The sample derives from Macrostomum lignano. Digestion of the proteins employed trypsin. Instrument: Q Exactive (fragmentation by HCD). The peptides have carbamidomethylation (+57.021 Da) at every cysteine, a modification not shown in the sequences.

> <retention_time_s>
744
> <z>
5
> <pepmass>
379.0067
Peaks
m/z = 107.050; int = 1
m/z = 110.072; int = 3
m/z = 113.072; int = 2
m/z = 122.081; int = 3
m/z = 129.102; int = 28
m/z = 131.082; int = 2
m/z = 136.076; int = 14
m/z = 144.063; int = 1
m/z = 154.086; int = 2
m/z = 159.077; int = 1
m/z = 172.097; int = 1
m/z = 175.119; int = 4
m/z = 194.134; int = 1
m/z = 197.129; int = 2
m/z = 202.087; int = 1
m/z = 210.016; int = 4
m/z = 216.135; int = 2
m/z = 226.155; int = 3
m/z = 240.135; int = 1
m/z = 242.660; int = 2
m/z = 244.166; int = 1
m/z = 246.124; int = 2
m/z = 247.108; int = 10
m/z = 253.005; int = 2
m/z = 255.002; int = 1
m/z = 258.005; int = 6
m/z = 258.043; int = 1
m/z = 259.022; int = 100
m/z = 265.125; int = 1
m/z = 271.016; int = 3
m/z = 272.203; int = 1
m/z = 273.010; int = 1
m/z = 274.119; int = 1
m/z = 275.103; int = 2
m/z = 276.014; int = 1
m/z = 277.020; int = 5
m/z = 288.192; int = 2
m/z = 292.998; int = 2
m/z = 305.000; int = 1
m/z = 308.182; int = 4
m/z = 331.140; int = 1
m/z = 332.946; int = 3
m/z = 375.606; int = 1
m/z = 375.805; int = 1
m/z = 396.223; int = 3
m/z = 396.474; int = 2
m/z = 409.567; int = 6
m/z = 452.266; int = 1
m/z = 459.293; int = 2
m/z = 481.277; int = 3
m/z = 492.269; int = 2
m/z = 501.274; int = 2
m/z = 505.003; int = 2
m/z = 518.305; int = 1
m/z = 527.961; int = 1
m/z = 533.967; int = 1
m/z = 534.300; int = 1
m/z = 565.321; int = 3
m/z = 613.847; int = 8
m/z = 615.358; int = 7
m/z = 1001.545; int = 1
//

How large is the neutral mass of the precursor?
Neutral mass = 5 × (m/z − 1.00728) = 1889.997 Da.

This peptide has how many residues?
Peptide length = 16 residues.

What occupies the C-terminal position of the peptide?
R (arginine).

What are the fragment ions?
175.119: y1 +R
518.305: y4 +NTK
615.358: y5 +P
308.182: y5++
1001.545: y8 +EEK
501.274: y8++
565.321: y9++ +K
613.847: y10++ +P
409.567: y10+++
452.266: y11+++ +K
481.277: y12+++ +S
533.967: y14+++ +GT
492.269: y8-H2O++
274.119: b2-H2O
275.103: b2-NH3
331.140: b3-H2O
375.606: parent-NH3^5
136.076: immonium Y
375.805: parent-NH3^5 isotope
534.300: y14+++ isotope

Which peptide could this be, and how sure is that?
1. QYGTSKPKEEKPNTKR	near certain